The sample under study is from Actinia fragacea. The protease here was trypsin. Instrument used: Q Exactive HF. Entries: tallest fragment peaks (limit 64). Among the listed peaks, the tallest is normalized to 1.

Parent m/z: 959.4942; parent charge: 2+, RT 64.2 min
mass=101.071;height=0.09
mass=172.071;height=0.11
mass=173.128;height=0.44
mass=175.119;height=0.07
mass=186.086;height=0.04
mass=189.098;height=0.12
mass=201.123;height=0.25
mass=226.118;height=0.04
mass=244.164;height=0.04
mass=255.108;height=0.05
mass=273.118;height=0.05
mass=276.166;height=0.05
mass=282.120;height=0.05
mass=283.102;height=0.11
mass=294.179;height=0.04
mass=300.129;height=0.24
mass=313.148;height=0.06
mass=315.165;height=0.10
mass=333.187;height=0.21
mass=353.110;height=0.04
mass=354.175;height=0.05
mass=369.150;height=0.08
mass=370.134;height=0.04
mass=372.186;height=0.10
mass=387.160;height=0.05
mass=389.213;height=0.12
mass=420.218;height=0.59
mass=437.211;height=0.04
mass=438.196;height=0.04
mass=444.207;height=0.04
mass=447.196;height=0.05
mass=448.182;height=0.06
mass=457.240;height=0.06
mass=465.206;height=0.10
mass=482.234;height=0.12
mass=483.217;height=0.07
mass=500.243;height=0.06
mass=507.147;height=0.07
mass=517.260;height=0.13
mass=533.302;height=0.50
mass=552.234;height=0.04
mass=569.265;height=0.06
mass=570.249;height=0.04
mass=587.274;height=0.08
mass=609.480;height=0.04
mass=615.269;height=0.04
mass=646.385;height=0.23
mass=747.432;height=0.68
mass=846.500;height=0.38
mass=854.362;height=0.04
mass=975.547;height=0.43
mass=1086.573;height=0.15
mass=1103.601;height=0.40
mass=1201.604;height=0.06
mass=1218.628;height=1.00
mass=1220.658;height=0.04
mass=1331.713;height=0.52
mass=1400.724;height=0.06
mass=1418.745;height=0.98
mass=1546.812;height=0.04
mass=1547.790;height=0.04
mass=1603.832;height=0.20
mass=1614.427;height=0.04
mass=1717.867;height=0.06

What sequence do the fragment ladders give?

The precursor's neutral mass is 1916.974 Da, given m/z 959.4942 and charge 2+.

The y series goes from the C-terminus, and its starting value is water plus a proton (19.018):
y1 175.119: +156.101 = R
y2 276.166: +101.047 = T
y3 333.187: +57.021 = G
y4 420.218: +87.031 = S
y5 533.302: +113.084 = L/I
y6 646.385: +113.083 = L/I
y7 747.432: +101.047 = T
y8 846.500: +99.068 = V
y9 975.547: +129.047 = E
y10 1103.601: +128.054 = Q
y11 1218.628: +115.027 = D
y12 1331.713: +113.085 = L/I
y13 1418.745: +87.032 = S
y14 1546.812: +128.067 = Q
y15 1603.832: +57.020 = G
y16 1717.867: +114.035 = N
Going from the last y ion to the whole peptide (MH+): 200.11 = a gap, perhaps L/I + S, or T + V

b series, read from the N-terminus, starting from a proton (1.007):
b2 201.123: +200.116 = a gap, perhaps L/I + S, or T + V
b3 315.165: +114.042 = N
b4 372.186: +57.021 = G
b5 500.243: +128.057 = Q
b6 587.274: +87.031 = S

Together the steps give [gap 200.116]NGQSLDQEVTLLSGTR, with each open stretch written as its mass. L = Leu or Ile.

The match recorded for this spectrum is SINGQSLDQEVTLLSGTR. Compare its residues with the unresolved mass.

200.116: SI, 200.116 by calculation
Its calculated mass is 1916.980 Da, and the precursor gives 1916.974.

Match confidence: 0.99
What each peak is: 175.119: y1 | 276.166: y2 | 333.187: y3 | 420.218: y4 | 533.302: y5 | 646.385: y6 | 747.432: y7 | 846.500: y8 | 975.547: y9 | 1103.601: y10 | 1218.628: y11 | 1331.713: y12 | 1418.745: y13 | 1546.812: y14 | 1603.832: y15 | 1717.867: y16 | 201.123: b2 | 315.165: b3 | 372.186: b4 | 500.243: b5 | 587.274: b6 | 1086.573: y10-NH3 | 1201.604: y11-NH3 | 1400.724: y13-H2O | 354.175: b4-H2O | 482.234: b5-H2O | 483.217: b5-NH3 | 569.265: b6-H2O | 570.249: b6-NH3 | 173.128: a2 | 172.071: int(NG) | 186.086: int(GQ) | 255.108: int(GQS-H2O) | 273.118: int(GQS) | 300.129: int(NGQ) | 387.160: int(NGQS) | 444.207: int(QSLD) | 101.071: imm. Q